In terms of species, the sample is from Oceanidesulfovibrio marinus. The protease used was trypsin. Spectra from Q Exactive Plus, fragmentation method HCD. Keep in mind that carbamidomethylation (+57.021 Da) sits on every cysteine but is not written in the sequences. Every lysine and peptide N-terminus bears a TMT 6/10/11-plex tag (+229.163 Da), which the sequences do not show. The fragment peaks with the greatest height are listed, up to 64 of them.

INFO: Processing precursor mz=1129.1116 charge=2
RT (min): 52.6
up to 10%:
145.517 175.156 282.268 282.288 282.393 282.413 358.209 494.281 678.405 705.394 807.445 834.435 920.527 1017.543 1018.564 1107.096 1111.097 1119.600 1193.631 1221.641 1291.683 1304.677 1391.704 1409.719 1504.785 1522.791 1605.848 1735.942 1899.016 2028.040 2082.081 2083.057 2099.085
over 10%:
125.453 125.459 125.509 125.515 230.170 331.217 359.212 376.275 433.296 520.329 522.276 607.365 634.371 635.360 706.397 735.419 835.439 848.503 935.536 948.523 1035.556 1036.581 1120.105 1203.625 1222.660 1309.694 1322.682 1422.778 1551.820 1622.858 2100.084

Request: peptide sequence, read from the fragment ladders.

The precursor sits at m/z 1129.1116 with charge 2+, so the neutral mass is 2256.209 Da.

For the y series, read from the C-terminus and start from water plus a proton (19.018):
y1 376.275: +357.257 = K(+229.16)
y2 433.296: +57.021 = G
y3 520.329: +87.033 = S
y4 634.371: +114.042 = N
y5 735.419: +101.048 = T
y6 848.503: +113.084 = L/I
y7 935.536: +87.033 = S
y8 1036.581: +101.045 = T
y9 1222.660: +186.079 = W
y10 1309.694: +87.034 = S
y11 1422.778: +113.084 = L/I
y12 1551.820: +129.042 = E
y13 1622.858: +71.038 = A
y14 1735.942: +113.084 = L/I
y15 1899.016: +163.074 = Y
Gap between the last y ion and the whole peptide (MH+): 358.20 = E with the terminal +229.16

Stepping through the b ions from the N-terminus, beginning from a proton (1.007):
b1 359.212: +358.205 = E with the terminal +229.16
b2 522.276: +163.064 = Y
b3 635.360: +113.084 = L/I
b4 706.397: +71.037 = A
b5 835.439: +129.042 = E
b6 948.523: +113.084 = L/I
b7 1035.556: +87.033 = S
b8 1221.641: +186.085 = W
b9 1322.682: +101.041 = T
b10 1409.719: +87.037 = S
b11 1522.791: +113.072 = L/I

The matching peptide is EYLAEISWTSLTNSGK; 2256.204 Da is its calculated mass. The ladders do not distinguish L from I.

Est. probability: 0.99
Fragment annotation: 376.275 = y1, 433.296 = y2, 520.329 = y3, 634.371 = y4, 735.419 = y5, 848.503 = y6, 935.536 = y7, 1036.581 = y8, 1222.660 = y9, 1309.694 = y10, 1422.778 = y11, 1551.820 = y12, 1622.858 = y13, 1735.942 = y14, 1899.016 = y15, 359.212 = b1, 522.276 = b2, 635.360 = b3, 706.397 = b4, 835.439 = b5, 948.523 = b6, 1035.556 = b7, 1221.641 = b8, 1322.682 = b9, 1409.719 = b10, 1522.791 = b11, 1018.564 = y8-H2O, 1291.683 = y10-H2O, 1017.543 = b7-H2O, 1203.625 = b8-H2O, 1304.677 = b9-H2O, 1391.704 = b10-H2O, 1504.785 = b11-H2O, 1605.848 = b12-H2O, 331.217 = a1, 494.281 = a2, 607.365 = a3, 678.405 = a4, 807.445 = a5, 920.527 = a6, 1120.105 = precursor-H2O(2+), 230.170 = tag ion